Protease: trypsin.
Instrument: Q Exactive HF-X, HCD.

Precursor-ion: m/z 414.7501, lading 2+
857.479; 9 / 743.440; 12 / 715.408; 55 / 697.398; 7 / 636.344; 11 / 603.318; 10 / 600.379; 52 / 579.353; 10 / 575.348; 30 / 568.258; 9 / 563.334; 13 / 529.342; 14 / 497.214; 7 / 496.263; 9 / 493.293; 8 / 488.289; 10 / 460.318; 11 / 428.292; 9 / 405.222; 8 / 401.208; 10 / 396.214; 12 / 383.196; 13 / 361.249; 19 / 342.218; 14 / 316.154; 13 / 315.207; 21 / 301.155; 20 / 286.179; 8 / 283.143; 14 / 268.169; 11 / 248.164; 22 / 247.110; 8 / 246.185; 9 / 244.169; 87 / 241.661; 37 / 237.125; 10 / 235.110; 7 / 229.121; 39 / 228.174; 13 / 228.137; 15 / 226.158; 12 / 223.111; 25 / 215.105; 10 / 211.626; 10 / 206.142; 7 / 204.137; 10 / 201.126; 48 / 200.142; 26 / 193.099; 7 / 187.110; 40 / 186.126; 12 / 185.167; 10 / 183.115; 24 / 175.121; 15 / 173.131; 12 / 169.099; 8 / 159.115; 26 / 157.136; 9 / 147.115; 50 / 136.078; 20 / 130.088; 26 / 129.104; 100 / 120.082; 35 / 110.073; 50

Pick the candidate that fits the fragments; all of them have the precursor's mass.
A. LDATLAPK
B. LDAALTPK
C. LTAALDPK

A, LDATLAPK. Tally of matched b and y ions: 9 for A, 6 for B and 4 for C.

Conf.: very high, 99%
Peak labels:
| m/z | ion |
|---|---|
| 129.104 | y1-18 |
| 244.169 | y2 |
| 715.408 | y7 |
| 600.379 | y6 |
| 147.115 | y1 |
| 201.126 | a2 |
| 229.121 | b2 |
| 130.088 | y1-17 |
| 315.207 | y3 |
| 529.342 | y5 |
| 383.196 | b4-18 |
| 226.158 | y2-18 |
| 268.169 | int. ATL-18 |
| 401.208 | b4 |
| 428.292 | y4 |
| 286.179 | int. ATL |
| 697.398 | y7-18 |